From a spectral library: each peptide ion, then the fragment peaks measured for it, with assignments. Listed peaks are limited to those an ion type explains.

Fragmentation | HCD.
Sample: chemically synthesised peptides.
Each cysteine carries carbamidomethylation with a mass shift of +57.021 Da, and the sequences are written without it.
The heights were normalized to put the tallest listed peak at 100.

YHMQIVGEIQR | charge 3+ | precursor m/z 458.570
[102.0545, 11] imm(E)
[110.0706, 18] imm(H)
[136.0753, 100] imm(Y)
[158.0920, 10] y1-17
[175.1182, 50] y1
[286.1496, 10] y2-17
[301.1279, 35] b2
[303.1768, 6] y2
[399.2341, 6] y3-17
[416.2621, 15] y3
[432.1684, 19] b3
[560.2253, 21] b4
[602.3242, 56] y5
[701.3923, 11] y6
Chance of being right: 99%

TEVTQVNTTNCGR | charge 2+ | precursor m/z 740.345
[201.1227, 8] int(VT)
[203.1024, 19] a2
[230.1123, 14] int(TQ)
[231.0968, 89] b2
[232.1393, 6] y2
[329.1805, 14] int(VTQ)
[330.1647, 35] b3
[392.1704, 8] y3
[413.2031, 11] b4-18
[431.2142, 19] b4
[506.2164, 16] y4
[541.2549, 12] b5-18
[542.2426, 6] b5-17
[559.2718, 16] b5
[567.2553, 10] y10-17^2+
[575.7734, 6] y10^2+
[607.2640, 15] y5
[625.3033, 8] y11^2+
[658.3394, 16] b6
[708.3058, 23] y6
[731.3412, 16] precursor-18^2+
[805.3265, 9] y7-17
[822.3501, 100] y7
[904.4016, 8] y8-17
[921.4185, 72] y8
[1049.4757, 40] y9
[1133.4988, 7] y10-17
[1150.5226, 62] y10
[1249.5933, 14] y11
Chance of being right: 99%

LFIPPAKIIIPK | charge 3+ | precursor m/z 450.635
[120.0809, 6] imm(F)
[129.1023, 1] y1-18
[183.1493, 3] int(IP-28)
[211.1441, 5] int(IP)
[233.1647, 33] a2
[244.1655, 6] y2
[261.1597, 31] b2
[374.2437, 3] b3
[394.2445, 1] int(PPAK)
[440.3047, 5] y8^2+
[470.3352, 1] y4
[488.8312, 100] y9^2+
[545.3733, 66] y10^2+
[583.4226, 1] y5
[618.9076, 21] y11^2+
[879.6027, 9] y8
[976.6542, 3] y9
[993.6548, 1] b9
Chance of being right: 99%

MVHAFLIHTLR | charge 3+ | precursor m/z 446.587
[110.0711, 53] imm(H)
[175.1186, 8] y1
[181.1078, 10] int(HA-28)
[203.1206, 62] a2
[209.1026, 28] int(HA)
[219.1113, 6] int(AF)
[231.1154, 8] b2
[237.1337, 8] int(VH)
[254.6519, 10] y4-18^2+
[263.6577, 36] y4^2+
[288.2019, 6] y2
[320.1997, 6] y5^2+
[332.1957, 8] int(AFL)
[356.1709, 8] int(HAF)
[368.1738, 16] b3
[369.8844, 100] y9^3+
[376.7413, 7] y6^2+
[389.2492, 42] y3
[402.9067, 13] y10^3+
[439.2126, 5] b4
[440.9157, 8] precursor-17^3+
[450.2752, 7] y7^2+
[469.2543, 14] int(HAFL)
[485.7941, 26] y8^2+
[508.2951, 7] y4-18
[526.3079, 50] y4
[545.3199, 9] y9-18^2+
[554.3235, 52] y9^2+
[586.2797, 12] b5
[603.8589, 8] y10^2+
[639.3915, 20] y5
[699.3618, 19] b6
[752.4763, 14] y6
[899.5443, 23] y7
[970.5801, 15] y8
Chance of being right: 99%

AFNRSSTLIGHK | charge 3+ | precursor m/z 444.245
[110.0714, 3] imm(H)
[120.0809, 22] imm(F)
[129.1023, 4] y1-18
[147.1129, 4] y1
[191.1178, 35] a2
[195.0874, 5] int(GH)
[219.1128, 10] b2
[227.6423, 8] y4^2+
[284.1685, 4] y2
[284.1863, 6] y5^2+
[308.1714, 4] int(IGH)
[323.1822, 3] y3-18
[334.7080, 5] y6^2+
[341.1929, 28] y3
[373.6823, 6] b7-18^2+
[420.5669, 4] y11^3+
[430.2237, 3] b8-18^2+
[436.2661, 6] y4-18
[438.2439, 5] precursor-18^3+
[438.5750, 5] precursor-17^3+
[454.2769, 50] y4
[547.8063, 14] y10-18^2+
[556.8118, 100] y10^2+
[567.3606, 20] y5
[621.3408, 5] y11-18^2+
[630.3461, 43] y11^2+
[663.3210, 9] b6
[668.4090, 9] y6
[746.3569, 10] b7-18
[764.3682, 26] b7
[877.4520, 16] b8
Chance of being right: 99%